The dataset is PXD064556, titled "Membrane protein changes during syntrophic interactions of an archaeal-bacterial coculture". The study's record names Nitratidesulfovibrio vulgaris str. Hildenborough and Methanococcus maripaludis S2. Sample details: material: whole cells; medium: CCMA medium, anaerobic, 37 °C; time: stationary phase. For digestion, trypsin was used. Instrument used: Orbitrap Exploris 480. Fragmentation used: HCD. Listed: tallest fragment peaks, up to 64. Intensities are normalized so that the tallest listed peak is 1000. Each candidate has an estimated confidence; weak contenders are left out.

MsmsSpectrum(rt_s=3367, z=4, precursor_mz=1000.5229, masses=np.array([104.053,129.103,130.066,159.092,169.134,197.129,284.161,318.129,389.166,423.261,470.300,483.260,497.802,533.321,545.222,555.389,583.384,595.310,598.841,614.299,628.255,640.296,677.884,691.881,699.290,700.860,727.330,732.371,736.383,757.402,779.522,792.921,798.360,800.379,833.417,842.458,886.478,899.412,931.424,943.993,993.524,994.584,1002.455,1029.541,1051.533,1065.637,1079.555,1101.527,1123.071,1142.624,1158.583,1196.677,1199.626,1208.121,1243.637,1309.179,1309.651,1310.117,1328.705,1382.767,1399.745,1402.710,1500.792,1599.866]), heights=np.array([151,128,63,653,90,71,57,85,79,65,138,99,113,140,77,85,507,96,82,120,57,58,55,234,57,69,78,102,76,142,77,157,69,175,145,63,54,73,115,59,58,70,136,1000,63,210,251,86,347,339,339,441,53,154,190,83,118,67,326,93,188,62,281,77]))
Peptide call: KVELLPVSAGAMWMAVASGDVDATVTAWLPVTHGDYLK
Conf.: 99%
Modifications: none
Chemical formula: C182H284N44O53S2
Monoisotopic mass: 3998.0322 Da
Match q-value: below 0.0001
Protein: Glycine/betaine/L-proline ABC transporter, periplasmic-binding protein (DVU_2297, Q729Q3)
Taxon: Nitratidesulfovibrio vulgaris
Precursor neutral mass: 3998.062 Da
Residues whose order the peaks leave open: K1-L4, P6-G10, G19-D20, A23-T24, P30-V31, G34-D35, Y36-K38
Marked peaks: 423.261 (y3+); 595.310 (y5+); 732.371 (y6+); 833.417 (y7+); 1029.541 (y9+); 1142.624 (y10+); 1328.705 (y11+); 1399.745 (y12+); 1500.792 (y13+); 1599.866 (y14+); 886.478 (y16++); 943.993 (y17++); 993.524 (y18++); 1079.555 (y20++); 1123.071 (y21++); 1158.583 (y22++); 1208.121 (y23++); 1243.637 (y24++); 470.300 (b4+); 583.384 (b5+); 497.802 (b10++); 1065.637 (b11+); 533.321 (b11++); 1196.677 (b12+); 598.841 (b12++); 1382.767 (b13+); 691.881 (b13++); 757.402 (b14++); 792.921 (b15++); 842.458 (b16++); 129.103 (y1-H2O+); 555.389 (a5+); 169.134 (internal-PV-CO); 197.129 (internal-PV); 284.161 (internal-PVS); 318.129 (internal-MW); 389.166 (internal-AMW); 483.260 (internal-PVSAGA); 104.053 (imm(M)); 159.092 (imm(W))